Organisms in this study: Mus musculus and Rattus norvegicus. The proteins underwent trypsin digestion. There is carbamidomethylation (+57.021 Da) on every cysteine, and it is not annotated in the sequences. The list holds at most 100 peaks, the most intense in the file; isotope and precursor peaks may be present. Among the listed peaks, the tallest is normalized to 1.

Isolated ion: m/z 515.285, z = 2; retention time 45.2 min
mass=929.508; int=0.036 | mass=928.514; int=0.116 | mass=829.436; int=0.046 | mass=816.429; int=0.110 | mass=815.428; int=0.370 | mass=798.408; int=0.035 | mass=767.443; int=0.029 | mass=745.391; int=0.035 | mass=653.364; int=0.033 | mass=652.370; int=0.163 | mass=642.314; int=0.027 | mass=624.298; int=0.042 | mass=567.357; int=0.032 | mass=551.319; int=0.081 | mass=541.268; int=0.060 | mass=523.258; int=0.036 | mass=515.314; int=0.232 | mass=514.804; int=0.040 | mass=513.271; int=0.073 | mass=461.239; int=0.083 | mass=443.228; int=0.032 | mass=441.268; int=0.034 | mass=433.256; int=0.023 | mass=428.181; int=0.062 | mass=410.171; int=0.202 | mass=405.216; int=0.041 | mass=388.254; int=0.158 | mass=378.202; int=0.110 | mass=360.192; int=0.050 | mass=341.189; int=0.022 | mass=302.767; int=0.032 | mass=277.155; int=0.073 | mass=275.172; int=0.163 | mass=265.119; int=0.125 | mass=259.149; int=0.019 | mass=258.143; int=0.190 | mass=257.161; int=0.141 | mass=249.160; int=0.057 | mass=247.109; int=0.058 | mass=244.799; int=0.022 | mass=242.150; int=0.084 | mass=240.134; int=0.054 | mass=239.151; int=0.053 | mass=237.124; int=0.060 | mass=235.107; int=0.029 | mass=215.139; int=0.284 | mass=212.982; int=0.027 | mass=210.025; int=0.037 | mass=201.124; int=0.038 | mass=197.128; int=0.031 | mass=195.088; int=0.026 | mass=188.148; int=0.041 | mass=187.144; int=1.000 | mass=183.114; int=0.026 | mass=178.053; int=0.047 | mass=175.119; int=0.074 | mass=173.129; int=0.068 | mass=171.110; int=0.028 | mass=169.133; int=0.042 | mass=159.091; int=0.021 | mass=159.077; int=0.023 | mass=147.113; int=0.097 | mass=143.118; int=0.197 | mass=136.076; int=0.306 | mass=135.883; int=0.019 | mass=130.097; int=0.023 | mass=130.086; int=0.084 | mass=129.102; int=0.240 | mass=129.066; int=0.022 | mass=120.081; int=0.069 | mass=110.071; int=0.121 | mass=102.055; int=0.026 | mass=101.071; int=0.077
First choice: TLYTYIQK
Estimated confidence: very strong
Other possibilities: none
Modified residues: none
Molecular formula: C49H76N10O14
Theoretical neutral mass: 1028.5542 Da
Explained intensity: 73%
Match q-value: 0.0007
Measured neutral mass: 1028.555 Da
Assigned peaks: 147.113: y(1)+, 275.172: y(2)+, 388.254: y(3)+, 551.319: y(4)+, 652.370: y(5)+, 815.428: y(6)+, 928.514: y(7)+, 215.139: b(2)+, 378.202: b(3)+, 642.314: b(5)+, 129.102: y(1)-H2O+, 130.086: y(1)-NH3+, 257.161: y(2)-H2O+, 258.143: y(2)-NH3+, 798.408: y(6)-NH3+, 197.128: b(2)-H2O+, 360.192: b(3)-H2O+, 461.239: b(4)-H2O+, 624.298: b(5)-H2O+, 187.144: a(2)+, 237.124: internal-YT-CO, 242.150: internal-IQ, 247.109: internal-YT-H2O, 249.160: internal-LY-CO, 265.119: internal-YT, 277.155: internal-LY, 405.216: internal-YIQ, 410.171: internal-YTY-H2O, 428.181: internal-YTY, 541.268: internal-LYTY, 101.071: imm Q, 136.076: imm Y, 188.148: a(2)+ isotope, 259.149: y(2)-NH3+ isotope, 816.429: y(6)+ isotope